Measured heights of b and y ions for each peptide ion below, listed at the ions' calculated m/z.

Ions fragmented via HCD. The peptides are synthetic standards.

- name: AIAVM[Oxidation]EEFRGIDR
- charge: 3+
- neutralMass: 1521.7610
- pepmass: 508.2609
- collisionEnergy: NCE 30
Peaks
peak_mz=175.119 | abundance=0.08 | id=y1
peak_mz=185.128 | abundance=0.18 | id=b2
peak_mz=256.166 | abundance=0.05 | id=b3
peak_mz=382.214 | abundance=0.04 | id=y6^2
peak_mz=446.735 | abundance=0.03 | id=y7^2
peak_mz=460.251 | abundance=0.02 | id=y4
peak_mz=511.257 | abundance=0.06 | id=y8^2
peak_mz=584.774 | abundance=0.24 | id=y9^2
peak_mz=634.309 | abundance=0.23 | id=y10^2
peak_mz=669.827 | abundance=1.00 | id=y11^2
peak_mz=726.369 | abundance=0.02 | id=y12^2

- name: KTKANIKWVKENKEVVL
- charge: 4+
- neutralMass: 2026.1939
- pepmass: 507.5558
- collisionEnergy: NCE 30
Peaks
peak_mz=132.102 | abundance=1.00 | id=y1
peak_mz=230.150 | abundance=0.06 | id=b2
peak_mz=231.170 | abundance=0.23 | id=y2
peak_mz=357.222 | abundance=0.01 | id=b9^3
peak_mz=392.756 | abundance=0.10 | id=b7^2
peak_mz=415.240 | abundance=0.03 | id=y10^3
peak_mz=459.281 | abundance=0.07 | id=y4
peak_mz=479.782 | abundance=0.03 | id=y8^2
peak_mz=480.949 | abundance=0.03 | id=b12^3
peak_mz=485.795 | abundance=0.10 | id=b8^2
peak_mz=523.647 | abundance=0.06 | id=b13^3
peak_mz=535.329 | abundance=0.11 | id=b9^2
peak_mz=543.325 | abundance=0.07 | id=b5
peak_mz=557.326 | abundance=0.11 | id=y14^3
peak_mz=566.661 | abundance=0.29 | id=b14^3
peak_mz=599.684 | abundance=0.77 | id=b15^3
peak_mz=600.024 | abundance=0.86 | id=y15^3
peak_mz=622.356 | abundance=0.13 | id=y10^2
peak_mz=632.707 | abundance=0.53 | id=b16^3
peak_mz=633.707 | abundance=0.31 | id=y16^3
peak_mz=656.409 | abundance=0.13 | id=b6
peak_mz=686.403 | abundance=0.06 | id=y11^2
peak_mz=701.419 | abundance=0.03 | id=y6
peak_mz=720.920 | abundance=0.10 | id=b12^2
peak_mz=784.967 | abundance=0.06 | id=b13^2
peak_mz=835.485 | abundance=0.17 | id=y14^2
peak_mz=849.489 | abundance=0.10 | id=b14^2
peak_mz=899.023 | abundance=0.07 | id=b15^2
peak_mz=899.533 | abundance=0.06 | id=y15^2

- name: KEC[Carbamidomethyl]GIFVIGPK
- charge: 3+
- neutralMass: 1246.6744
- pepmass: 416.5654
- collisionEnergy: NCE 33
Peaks
peak_mz=147.113 | abundance=0.16 | id=y1
peak_mz=207.639 | abundance=0.03 | id=y4^2
peak_mz=209.591 | abundance=0.02 | id=b3^2
peak_mz=244.166 | abundance=0.46 | id=y2
peak_mz=258.145 | abundance=0.11 | id=b2
peak_mz=301.187 | abundance=1.00 | id=y3
peak_mz=330.708 | abundance=0.02 | id=y6^2
peak_mz=414.271 | abundance=0.84 | id=y4
peak_mz=418.175 | abundance=0.05 | id=b3
peak_mz=475.197 | abundance=0.33 | id=b4
peak_mz=513.340 | abundance=0.41 | id=y5
peak_mz=560.297 | abundance=0.14 | id=y10^2
peak_mz=588.281 | abundance=0.37 | id=b5
peak_mz=660.408 | abundance=0.45 | id=y6
peak_mz=735.349 | abundance=0.19 | id=b6
peak_mz=834.418 | abundance=0.04 | id=b7